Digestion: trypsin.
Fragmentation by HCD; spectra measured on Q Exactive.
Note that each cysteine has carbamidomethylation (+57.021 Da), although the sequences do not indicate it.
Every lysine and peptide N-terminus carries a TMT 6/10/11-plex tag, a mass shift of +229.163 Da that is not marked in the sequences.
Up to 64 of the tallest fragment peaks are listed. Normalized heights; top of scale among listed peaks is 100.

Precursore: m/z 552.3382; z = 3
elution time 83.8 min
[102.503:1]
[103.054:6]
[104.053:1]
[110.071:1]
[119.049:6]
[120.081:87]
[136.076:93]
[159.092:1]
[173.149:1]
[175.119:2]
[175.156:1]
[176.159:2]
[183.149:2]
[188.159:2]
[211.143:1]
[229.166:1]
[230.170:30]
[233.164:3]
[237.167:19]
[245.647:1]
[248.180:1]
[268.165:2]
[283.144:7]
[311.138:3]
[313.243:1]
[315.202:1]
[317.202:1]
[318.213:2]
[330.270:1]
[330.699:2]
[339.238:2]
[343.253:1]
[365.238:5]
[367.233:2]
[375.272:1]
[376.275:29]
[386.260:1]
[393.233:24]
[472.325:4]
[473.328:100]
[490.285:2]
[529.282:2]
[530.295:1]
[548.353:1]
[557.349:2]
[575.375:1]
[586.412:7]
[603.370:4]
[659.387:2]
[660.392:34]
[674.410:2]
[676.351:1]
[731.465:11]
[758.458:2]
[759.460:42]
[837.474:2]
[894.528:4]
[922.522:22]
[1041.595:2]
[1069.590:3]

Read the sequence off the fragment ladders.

The precursor m/z of 552.3382 at charge 3+ translates to a neutral mass of 1653.993 Da.

y ladder from the C-terminus, baseline water + proton = 19.018:
y1 376.275: +357.257 = K(+229.16)
y2 473.328: +97.053 = P
y3 586.412: +113.084 = L/I
Step from the final y ion to the whole peptide (MH+): 1068.59 = a gap, left open

b-ion ladder, read starting at the N-terminus, from a single proton (1.007):
b1 393.233: +392.226 = Y with the terminal +229.16
b2 490.285: +97.052 = P
b3 603.370: +113.085 = L/I
b4 660.392: +57.022 = G
b5 759.460: +99.068 = V
b6 922.522: +163.062 = Y
b7 1069.590: +147.068 = F
Taking water and the last b ion from MH+ leaves 567.40 = a gap, left open

The matched peptide reads YPLGVYFLPK and has a calculated mass of 1653.990 Da. Telling L from I takes more than these masses.

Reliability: 99%
Matched peaks: 120.08 -> immonium F | 136.08 -> immonium Y | 183.15 -> internal PL-CO | 211.14 -> internal PL | 230.17 -> whole tag | 237.17 -> y2²⁺ | 268.17 -> internal PLG | 283.14 -> internal YF-CO | 311.14 -> internal YF | 365.24 -> a1 | 367.23 -> internal PLGV | 376.28 -> y1 | 393.23 -> b1 | 473.33 -> y2 | 490.29 -> b2 | 530.30 -> internal PLGVY | 575.38 -> a3 | 586.41 -> y3 | 603.37 -> b3 | 660.39 -> b4 | 731.47 -> a5 | 759.46 -> b5 | 894.53 -> a6 | 922.52 -> b6 | 1041.60 -> a7 | 1069.59 -> b7